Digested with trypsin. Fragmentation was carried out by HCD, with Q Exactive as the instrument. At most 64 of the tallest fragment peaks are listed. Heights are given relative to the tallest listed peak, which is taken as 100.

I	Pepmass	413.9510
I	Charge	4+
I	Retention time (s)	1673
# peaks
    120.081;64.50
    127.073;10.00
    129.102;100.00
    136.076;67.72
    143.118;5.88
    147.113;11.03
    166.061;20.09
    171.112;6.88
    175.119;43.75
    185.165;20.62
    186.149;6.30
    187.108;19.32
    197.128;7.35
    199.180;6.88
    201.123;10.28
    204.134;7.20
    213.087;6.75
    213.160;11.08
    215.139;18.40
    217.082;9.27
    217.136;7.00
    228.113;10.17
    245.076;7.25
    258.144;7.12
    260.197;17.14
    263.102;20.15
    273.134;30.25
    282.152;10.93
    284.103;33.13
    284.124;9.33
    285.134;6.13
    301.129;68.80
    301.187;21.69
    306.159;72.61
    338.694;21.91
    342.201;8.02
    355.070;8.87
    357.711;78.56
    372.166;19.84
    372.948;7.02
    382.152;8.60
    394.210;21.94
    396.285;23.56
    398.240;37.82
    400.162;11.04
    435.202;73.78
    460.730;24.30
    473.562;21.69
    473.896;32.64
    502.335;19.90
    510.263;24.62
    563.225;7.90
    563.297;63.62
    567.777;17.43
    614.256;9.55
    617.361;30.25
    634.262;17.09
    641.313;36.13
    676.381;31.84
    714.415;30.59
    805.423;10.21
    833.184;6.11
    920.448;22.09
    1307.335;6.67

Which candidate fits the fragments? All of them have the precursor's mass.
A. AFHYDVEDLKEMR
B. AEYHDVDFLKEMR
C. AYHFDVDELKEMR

C, that is, AYHFDVDELKEMR. How many b and y ions match? 12 for A, 7 for B and 16 for C.

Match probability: 99%
Peaks accounted for: y1 (175.119), y2 (306.159), y3 (435.202), y4 (563.297), y4 2+ (282.152), y5 (676.381), y5 2+ (338.694), y6 (805.423), y7 (920.448), y7 2+ (460.730), y8 2+ (510.263), y9 2+ (567.777), y10 2+ (641.313), y11 3+ (473.562), b3 (372.166), b5 (634.262), y6-H2O 2+ (394.210), int(DE-CO) (217.082), int(DE) (245.076), int(KE) (258.144), int(FD) (263.102), int(YH-CO) (273.134), int(HF) (285.134), int(YH) (301.129), int(HFD) (400.162), int(YHFD) (563.225), immonium F (120.081), immonium Y (136.076), y11 3+ M+1 (473.896)